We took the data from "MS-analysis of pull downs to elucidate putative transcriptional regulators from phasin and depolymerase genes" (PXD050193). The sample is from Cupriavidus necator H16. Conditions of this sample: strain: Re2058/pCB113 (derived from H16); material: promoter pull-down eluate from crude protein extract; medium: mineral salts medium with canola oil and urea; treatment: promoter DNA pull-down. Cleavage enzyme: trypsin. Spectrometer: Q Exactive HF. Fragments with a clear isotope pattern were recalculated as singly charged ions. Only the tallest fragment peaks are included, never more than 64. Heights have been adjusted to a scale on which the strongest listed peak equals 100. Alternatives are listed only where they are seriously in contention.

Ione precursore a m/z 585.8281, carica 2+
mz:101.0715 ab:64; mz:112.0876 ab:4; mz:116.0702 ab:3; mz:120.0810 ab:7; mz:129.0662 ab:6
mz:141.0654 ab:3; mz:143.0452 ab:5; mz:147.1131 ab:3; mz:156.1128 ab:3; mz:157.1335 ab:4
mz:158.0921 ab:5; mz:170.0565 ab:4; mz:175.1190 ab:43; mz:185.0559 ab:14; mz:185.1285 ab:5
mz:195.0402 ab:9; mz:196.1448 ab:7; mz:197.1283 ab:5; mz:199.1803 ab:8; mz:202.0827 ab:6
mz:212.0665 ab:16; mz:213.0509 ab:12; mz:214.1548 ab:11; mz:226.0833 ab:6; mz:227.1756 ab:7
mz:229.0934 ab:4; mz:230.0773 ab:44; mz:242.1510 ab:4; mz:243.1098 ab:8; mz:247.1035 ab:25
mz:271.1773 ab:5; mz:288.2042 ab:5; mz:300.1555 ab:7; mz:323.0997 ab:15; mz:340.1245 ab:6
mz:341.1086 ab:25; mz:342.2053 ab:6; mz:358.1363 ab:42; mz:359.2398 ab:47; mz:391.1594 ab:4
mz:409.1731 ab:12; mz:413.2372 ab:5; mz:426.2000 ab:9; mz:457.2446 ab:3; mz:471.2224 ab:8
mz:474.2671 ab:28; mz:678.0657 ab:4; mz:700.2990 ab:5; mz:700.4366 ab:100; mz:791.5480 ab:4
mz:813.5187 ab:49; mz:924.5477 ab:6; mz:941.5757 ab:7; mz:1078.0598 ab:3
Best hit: DNQILLDALR, probability 99%
Modifications: none
Theoretical neutral mass: 1169.6404 Da
Share of listed intensity explained: 79%
Cleavages seen: 7 of 9
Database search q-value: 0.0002
Protein: UvrABC system protein A (uvrA2, Q0K0W6)
Protein positions: 1476-1485
Taxon: Cupriavidus necator
Order not shown by the fragments: D1-N2
Matched peaks: 175.12 (y1), 288.20 (y2), 359.24 (y3), 474.27 (y4), 700.44 (y6), 813.52 (y7), 941.58 (y8), 230.08 (b2), 358.14 (b3), 471.22 (b4), 158.09 (y1-NH3), 271.18 (y2-NH3), 457.24 (y4-NH3), 342.21 (y6-NH3^2), 924.55 (y8-NH3), 212.07 (b2-H2O), 213.05 (b2-NH3), 340.12 (b3-H2O), 341.11 (b3-NH3), 202.08 (a2), 157.13 (AL-CO internal), 185.13 (AL internal), 199.18 (IL-CO internal), 214.15 (QI-CO internal), 227.18 (IL internal), 242.15 (QI internal), 243.11 (NQ internal), 300.16 (LDA internal), 413.24 (LLDA internal), 101.07 (immonium Q), 112.09 (immonium R-NH3)